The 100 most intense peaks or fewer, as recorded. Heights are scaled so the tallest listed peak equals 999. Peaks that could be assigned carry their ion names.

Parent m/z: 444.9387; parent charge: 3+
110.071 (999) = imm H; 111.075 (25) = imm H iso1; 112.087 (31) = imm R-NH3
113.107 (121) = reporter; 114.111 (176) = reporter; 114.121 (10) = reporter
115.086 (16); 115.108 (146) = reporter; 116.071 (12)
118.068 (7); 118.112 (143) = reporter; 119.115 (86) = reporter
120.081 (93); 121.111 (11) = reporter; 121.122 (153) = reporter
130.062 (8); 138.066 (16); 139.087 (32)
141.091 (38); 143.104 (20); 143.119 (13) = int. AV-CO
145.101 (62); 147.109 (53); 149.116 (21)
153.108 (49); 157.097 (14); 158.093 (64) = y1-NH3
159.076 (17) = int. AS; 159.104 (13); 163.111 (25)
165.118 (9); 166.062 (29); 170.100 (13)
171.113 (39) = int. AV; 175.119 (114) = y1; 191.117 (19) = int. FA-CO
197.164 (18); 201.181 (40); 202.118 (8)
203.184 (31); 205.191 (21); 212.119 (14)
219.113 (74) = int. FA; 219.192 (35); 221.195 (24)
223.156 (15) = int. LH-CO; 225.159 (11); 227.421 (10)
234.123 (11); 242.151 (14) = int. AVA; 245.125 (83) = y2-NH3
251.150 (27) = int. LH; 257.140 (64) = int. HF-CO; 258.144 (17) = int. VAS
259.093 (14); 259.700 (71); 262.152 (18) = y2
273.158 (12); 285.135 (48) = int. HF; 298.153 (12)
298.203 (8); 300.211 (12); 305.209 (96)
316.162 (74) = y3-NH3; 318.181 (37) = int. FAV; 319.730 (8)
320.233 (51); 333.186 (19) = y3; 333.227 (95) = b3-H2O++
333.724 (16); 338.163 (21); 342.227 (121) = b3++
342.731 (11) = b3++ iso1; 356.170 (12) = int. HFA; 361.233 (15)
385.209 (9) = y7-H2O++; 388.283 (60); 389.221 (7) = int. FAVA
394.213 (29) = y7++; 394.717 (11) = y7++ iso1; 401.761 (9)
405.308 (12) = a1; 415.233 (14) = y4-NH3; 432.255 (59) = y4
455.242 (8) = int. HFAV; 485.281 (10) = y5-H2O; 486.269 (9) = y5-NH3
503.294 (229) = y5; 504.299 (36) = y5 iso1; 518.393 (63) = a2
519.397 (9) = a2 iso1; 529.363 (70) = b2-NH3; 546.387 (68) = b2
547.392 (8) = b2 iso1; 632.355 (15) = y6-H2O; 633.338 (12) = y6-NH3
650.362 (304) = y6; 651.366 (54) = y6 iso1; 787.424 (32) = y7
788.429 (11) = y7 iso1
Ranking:
- [+304.2054]-KLHFAVASR: 0.80
- K[+304.2054]LHFAVASR: 0.15
These differ only in where the modification sits.
Neutral mass: 1331.794 Da

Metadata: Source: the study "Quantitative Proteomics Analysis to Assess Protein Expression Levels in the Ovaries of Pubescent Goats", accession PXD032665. Source species: Capra hircus. Recorded for this sample: strain: Anhui white goat; material: ovary; itraq mix: prepubertal and pubertal ovaries. Cleavage enzyme: trypsin. The data come from Q Exactive HF.